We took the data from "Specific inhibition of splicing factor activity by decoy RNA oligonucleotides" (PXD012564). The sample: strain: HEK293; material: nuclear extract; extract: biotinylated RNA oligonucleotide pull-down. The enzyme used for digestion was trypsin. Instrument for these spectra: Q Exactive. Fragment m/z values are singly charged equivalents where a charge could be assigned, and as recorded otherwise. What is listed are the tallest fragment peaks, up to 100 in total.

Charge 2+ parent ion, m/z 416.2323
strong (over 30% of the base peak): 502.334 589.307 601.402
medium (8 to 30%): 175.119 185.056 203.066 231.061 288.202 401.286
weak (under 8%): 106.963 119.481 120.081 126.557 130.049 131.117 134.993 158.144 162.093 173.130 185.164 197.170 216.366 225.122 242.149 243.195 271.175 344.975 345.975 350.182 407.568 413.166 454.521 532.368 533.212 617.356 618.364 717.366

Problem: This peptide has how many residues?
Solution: Residue count: 7.

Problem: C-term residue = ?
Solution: R = arginine.

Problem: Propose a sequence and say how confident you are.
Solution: DDVTLLR
Assignment confidence: 0.99
Alternative assignments: none found

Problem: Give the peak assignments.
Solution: y1 = 175.119, a2 = 203.066, b2 = 231.061, y2-NH3 = 271.175, y2 = 288.202, y3 = 401.286, b4-H2O = 413.166, y4 = 502.334, y5 = 601.402

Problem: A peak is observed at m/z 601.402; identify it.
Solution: Ion y5 is the peak at m/z 601.402: the last 5 residues (VTLLR), charge 1+.